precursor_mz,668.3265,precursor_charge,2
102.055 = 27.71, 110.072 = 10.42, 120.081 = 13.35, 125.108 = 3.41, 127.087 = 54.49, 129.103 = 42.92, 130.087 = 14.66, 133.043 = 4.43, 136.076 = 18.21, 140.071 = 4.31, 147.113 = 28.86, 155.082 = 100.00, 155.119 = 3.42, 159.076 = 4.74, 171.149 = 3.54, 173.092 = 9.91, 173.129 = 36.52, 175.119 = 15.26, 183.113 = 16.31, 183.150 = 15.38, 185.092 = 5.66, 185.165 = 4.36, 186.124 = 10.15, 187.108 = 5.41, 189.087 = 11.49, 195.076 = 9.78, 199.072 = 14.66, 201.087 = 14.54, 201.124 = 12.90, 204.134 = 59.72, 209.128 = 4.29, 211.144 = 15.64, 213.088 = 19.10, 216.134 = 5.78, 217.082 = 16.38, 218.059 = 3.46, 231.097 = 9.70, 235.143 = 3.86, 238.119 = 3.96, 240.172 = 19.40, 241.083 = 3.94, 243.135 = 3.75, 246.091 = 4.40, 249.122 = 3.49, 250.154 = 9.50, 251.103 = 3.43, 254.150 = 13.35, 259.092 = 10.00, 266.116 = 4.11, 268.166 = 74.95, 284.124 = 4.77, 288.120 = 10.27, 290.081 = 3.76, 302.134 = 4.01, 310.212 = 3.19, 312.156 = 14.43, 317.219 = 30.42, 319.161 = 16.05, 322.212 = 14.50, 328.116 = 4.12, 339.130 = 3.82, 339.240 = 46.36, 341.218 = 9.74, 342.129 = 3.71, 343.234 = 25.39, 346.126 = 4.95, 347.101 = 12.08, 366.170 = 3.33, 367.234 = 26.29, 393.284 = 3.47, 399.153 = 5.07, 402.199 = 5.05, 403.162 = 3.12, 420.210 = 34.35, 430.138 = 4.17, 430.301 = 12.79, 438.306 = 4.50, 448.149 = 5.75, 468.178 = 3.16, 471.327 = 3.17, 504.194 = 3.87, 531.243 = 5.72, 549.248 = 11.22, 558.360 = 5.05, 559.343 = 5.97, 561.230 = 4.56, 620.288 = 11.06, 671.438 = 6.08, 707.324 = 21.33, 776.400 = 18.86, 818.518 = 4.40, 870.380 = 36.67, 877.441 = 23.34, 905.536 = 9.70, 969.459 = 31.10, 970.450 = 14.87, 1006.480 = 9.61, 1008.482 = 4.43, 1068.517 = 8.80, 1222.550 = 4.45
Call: LSEETGC[+57.0215]EILGK (0.99)
Precursor mass error: -0.3 ppm | Share of listed intensity explained: 31% | Bond coverage: 10 of 11 | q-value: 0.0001 | Taxon: Neurospora crassa | Neutral mass: 1334.638 Da
Peak assignments:
ion	m/z
y1 +K	147.113
y2 +G	204.134
y3 +L	317.219
y4 +I	430.301
y5 +E	559.343
y7 +GC[+57.0215]	776.400
y8 +T	877.441
y9 +E	1006.480
y11 +SE	1222.550
b2 +LS	201.124
y1-H2O	129.103
y1-NH3	130.087
y2-H2O	186.124
y2-NH3	187.108
b2-H2O	183.113
b3-H2O	312.156
a2	173.129
internal ETG	288.120
internal SEE-H2O	328.116
internal SEE	346.126
internal GC[+57.0215]E	347.101
internal C[+57.0215]EI	403.162
internal ETGC[+57.0215]	448.149
immonium E	102.055
immonium C(cam)	133.043

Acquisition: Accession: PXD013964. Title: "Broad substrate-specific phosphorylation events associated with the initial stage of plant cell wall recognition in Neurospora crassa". This sample is of Neurospora crassa origin. Recorded for this sample: strain: FGSC 2489; genotype: wild type; medium: Vogel's salts, pre-grown on 2% sucrose; treatment: D-galacturonic acid + L-rhamnose; dose: 1 mM each; time: 2 minute. Cleavage enzyme: trypsin. Acquisition was done on Q Exactive.